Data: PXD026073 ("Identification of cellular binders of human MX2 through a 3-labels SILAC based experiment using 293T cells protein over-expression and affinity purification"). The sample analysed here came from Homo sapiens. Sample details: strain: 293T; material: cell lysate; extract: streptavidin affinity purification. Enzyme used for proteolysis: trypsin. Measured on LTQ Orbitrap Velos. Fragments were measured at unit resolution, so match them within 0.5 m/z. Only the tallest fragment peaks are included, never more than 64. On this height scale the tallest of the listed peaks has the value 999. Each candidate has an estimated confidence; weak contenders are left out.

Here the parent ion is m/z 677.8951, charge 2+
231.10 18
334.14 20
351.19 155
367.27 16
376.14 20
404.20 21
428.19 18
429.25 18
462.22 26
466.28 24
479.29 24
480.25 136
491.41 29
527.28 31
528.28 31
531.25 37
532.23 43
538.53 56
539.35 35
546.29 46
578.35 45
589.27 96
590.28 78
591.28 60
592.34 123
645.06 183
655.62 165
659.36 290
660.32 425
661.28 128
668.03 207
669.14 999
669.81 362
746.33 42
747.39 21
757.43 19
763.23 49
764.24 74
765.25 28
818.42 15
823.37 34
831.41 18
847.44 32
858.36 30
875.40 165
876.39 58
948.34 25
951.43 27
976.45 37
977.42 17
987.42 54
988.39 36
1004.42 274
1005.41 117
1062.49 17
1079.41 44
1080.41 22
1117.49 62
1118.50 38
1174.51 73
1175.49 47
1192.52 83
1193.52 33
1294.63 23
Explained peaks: [(351.19, "y3 +IGR(+6)"), (480.25, "y4 +E"), (823.37, "y7 +LTE"), (951.43, "y8 +Q"), (1079.41, "y9 +Q"), (1192.52, "y10 +I"), (404.20, "b3 +R(+6)IQ"), (532.23, "b4 +Q"), (746.33, "b6 +LT"), (875.40, "b7 +E"), (1004.42, "b8 +E"), (1117.49, "b9 +I"), (334.14, "y3-NH3"), (462.22, "y4-H2O"), (858.36, "b7-NH3"), (987.42, "b8-NH3"), (376.14, "a3"), (847.44, "a7"), (976.45, "a8"), (669.14, "prec-H2O^2+"), (669.81, "prec-NH3^2+"), (747.39, "b6 isotope"), (876.39, "b7 isotope"), (988.39, "b8-NH3 isotope"), (1005.41, "b8 isotope"), (1080.41, "y9 isotope"), (1118.50, "b9 isotope"), (1193.52, "y10 isotope")]
Sequences that fit:
1) R(+6)IQQLTEEIGR(+6) - 0.99
Mods: a heavy SILAC label on R1 and a heavy SILAC label on R11
Precursor mass error: -0.8 ppm
Explained intensity: 54%
Source protein: Nucleoprotein TPR (TPR, P12270)
Stretches of unproven order: L5-T6, G10-R11